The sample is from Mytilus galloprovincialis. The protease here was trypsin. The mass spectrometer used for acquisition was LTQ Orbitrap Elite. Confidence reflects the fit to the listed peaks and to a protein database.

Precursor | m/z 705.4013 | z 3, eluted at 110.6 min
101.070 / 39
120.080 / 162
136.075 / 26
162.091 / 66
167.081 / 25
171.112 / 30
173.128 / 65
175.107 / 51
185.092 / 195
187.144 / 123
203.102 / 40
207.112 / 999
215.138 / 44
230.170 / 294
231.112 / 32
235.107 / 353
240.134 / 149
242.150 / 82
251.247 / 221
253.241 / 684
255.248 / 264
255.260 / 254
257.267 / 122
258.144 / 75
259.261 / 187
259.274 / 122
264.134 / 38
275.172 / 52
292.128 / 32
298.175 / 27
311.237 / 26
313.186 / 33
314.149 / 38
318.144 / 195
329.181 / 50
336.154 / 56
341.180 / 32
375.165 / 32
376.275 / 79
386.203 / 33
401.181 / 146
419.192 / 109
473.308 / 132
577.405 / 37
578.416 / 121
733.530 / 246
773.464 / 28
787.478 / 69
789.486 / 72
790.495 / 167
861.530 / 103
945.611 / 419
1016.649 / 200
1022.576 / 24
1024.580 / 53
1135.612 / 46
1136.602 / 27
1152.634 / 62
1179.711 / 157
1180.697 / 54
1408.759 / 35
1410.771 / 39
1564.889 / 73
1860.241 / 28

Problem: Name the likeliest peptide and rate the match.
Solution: SFTTIGSLQYAPDK(+229.16)K(+229.16) (99%)

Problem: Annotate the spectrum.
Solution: imm Q = 101.070; imm F = 120.080; imm Y = 136.075; internal-IG = 171.112; internal-TT-CO = 175.107; internal-TT-H2O = 185.092; internal-TI-CO = 187.144; internal-TT = 203.102; a2 = 207.112; internal-TI = 215.138; cleaved tag = 230.170; b2 = 235.107; internal-IGS-H2O = 240.134; internal-LQ = 242.150; internal-IGS = 258.144; internal-QY-CO = 264.134; internal-QY = 292.128; b3-H2O = 318.144; internal-SLQ = 329.181; b3 = 336.154; y1 = 376.275; internal-GSLQ = 386.203; b4-H2O = 419.192; y4^2+ = 473.308; y2 = 733.530; y4 = 945.611; y5 = 1016.649; y6 = 1179.711

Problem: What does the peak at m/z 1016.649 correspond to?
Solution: Peak at m/z 1016.649, assigned y5: the last 5 residues (APDKK), charge 1+.

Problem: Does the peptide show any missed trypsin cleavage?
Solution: 1, namely after K14.

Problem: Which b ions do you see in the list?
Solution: b2 and b3.

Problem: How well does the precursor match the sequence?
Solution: The deviation from the calculated m/z of 705.4014 is -0.2 ppm.